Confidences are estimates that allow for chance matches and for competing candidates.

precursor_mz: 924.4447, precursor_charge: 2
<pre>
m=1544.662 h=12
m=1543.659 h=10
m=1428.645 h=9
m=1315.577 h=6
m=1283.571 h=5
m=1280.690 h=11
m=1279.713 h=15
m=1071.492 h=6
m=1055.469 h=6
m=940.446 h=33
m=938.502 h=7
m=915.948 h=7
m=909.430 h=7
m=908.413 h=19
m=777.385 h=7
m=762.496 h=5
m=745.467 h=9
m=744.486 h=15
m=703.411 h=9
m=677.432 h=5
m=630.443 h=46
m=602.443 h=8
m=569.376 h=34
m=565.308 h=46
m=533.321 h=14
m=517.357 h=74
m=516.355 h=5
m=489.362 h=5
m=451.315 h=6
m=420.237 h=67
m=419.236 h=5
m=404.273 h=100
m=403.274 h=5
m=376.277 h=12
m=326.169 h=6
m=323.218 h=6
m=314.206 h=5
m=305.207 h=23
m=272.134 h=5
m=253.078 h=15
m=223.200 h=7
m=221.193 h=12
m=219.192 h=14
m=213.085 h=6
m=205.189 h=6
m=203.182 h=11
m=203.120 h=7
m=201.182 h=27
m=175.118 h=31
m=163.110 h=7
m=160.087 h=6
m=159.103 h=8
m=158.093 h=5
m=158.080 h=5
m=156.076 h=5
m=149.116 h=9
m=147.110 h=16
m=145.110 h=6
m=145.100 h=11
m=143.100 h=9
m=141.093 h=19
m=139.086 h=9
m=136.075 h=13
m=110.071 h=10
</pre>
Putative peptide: (+304.21)-DIMEDYPDLYNR
Probability correct: 99%
Formula: C74[13C]7H122N19[15N]O27S
Precursor mass error: +1.9 ppm
Bonds covered: 7 of 11
Protein: Very-long-chain (3R)-3-hydroxyacyl-CoA dehydratase (C7M84_023929, A0A3R7PUF3)
Residues: 124-135
Neutral mass: 1846.875 Da
Order taken from the database: M3-E4, P7-D8, L9-N11
Marked peaks: 136.075 is imm(Y), 158.093 is y1-NH3, 175.118 is y1, 272.134 is y2-NH3, 326.169 is int(PDL), 420.237 is b1, 533.321 is b2, 565.308 is y4, 777.385 is y6, 940.446 is y7, 1055.469 is y8, 1071.492 is b6, 1283.571 is b8, 1428.645 is y11

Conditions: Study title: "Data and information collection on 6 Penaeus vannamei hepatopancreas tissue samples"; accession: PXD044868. The biological material was derived from Penaeus vannamei. The sample: material: hepatopancreas; treatment: white spot syndrome virus infection; time: 12 h post infection. The protease used was trypsin. MS instrument: Q Exactive HF.